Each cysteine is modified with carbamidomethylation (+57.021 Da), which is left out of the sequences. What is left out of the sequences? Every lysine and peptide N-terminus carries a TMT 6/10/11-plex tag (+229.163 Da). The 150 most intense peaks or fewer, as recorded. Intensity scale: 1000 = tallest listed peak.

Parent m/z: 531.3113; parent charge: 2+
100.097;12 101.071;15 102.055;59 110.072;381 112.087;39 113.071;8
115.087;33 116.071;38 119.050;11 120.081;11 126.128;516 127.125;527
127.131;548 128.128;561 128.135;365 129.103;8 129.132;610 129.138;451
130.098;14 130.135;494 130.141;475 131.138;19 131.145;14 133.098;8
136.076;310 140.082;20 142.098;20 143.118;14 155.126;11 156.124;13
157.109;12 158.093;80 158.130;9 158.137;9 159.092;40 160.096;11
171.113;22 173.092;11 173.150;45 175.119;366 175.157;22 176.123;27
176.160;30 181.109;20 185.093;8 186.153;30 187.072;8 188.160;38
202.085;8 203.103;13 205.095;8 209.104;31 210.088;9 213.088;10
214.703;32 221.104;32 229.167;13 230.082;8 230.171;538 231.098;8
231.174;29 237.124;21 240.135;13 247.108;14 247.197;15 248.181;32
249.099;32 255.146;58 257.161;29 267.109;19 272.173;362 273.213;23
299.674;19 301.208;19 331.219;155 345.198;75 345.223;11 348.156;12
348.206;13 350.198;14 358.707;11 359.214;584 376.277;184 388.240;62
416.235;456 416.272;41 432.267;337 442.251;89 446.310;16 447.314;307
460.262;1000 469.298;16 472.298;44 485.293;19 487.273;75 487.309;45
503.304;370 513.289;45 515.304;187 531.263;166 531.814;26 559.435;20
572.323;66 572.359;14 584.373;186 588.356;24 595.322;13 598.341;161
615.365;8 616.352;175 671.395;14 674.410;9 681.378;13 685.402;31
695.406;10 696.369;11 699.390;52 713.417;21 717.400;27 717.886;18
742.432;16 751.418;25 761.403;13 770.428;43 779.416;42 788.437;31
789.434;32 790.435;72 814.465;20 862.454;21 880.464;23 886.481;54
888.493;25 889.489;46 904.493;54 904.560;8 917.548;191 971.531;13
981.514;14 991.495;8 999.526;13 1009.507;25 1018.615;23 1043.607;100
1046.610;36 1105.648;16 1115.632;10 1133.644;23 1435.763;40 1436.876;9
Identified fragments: none made
Likeliest peptide: no peptide assigned
Measured neutral mass: 1060.608 Da

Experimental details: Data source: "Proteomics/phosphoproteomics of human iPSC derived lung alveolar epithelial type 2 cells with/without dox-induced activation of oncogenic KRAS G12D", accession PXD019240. The sample comes from Homo sapiens. Protein digestion was performed with trypsin. Spectra were acquired on Q Exactive HF-X. Note that fragments of known charge are reported as if singly charged.